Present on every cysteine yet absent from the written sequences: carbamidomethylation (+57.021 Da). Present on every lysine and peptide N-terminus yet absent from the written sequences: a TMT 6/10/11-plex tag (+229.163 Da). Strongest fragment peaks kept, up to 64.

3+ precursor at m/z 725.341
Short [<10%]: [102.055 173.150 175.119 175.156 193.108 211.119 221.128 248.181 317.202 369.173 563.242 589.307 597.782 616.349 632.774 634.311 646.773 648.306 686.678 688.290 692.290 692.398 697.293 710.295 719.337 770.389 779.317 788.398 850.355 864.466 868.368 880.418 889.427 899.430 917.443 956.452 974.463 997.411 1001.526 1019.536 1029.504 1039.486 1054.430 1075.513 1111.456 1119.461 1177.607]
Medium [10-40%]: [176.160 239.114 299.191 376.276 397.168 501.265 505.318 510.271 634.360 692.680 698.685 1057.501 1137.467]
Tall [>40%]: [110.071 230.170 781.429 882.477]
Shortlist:
1. S(ph)PSESAEGTHTFEEK: 0.99
Modifications: phosphorylation on S1
Chemical formula: C84[13C]8H143N20[15N]2O36P
Monoisotopic mass: 2172.9982 Da
Bonds covered: 11 of 14
Neutral mass: 2173.001 Da
What each peak is:
102.055 → imm(E)
110.071 → imm(H)
211.119 → int TH-28
230.170 → intact tag
239.114 → int TH
369.173 → a1
376.276 → y1
397.168 → b1
501.265 → y6-18^2
505.318 → y2
510.271 → y6^2
563.242 → b3-18
589.307 → y8^2
597.782 → b10-98^2
616.349 → y3-18
634.360 → y3
646.773 → b10^2
648.306 → b11-98^2
688.290 → b11-18^2
692.290 → b4-18
692.680 → parent-98^3
697.293 → b11^2
710.295 → b4
719.337 → parent-18^3
770.389 → b6-98
779.317 → b5-18
781.429 → y4
850.355 → b6-18
864.466 → y5-18
868.368 → b6
880.418 → y14-18^2
882.477 → y5
889.427 → y14^2
899.430 → b7-98
956.452 → b8-98
997.411 → b7
1001.526 → y6-18
1019.536 → y6
1054.430 → b8
1057.501 → b9-98
1137.467 → b9-18
1177.607 → y8

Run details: Biological source: Rattus norvegicus. The sample: strain: INS-1E; material: cell lysate; medium: Krebs-Ringer bicarbonate HEPES buffer; extract: TiO2 phosphopeptide-enriched; multiplexed conditions: high glucose 16.7 mM and low glucose 2.5 mM at 5, 30 and 60 min. Protein digestion was performed with trypsin. Acquired on LTQ Orbitrap Elite.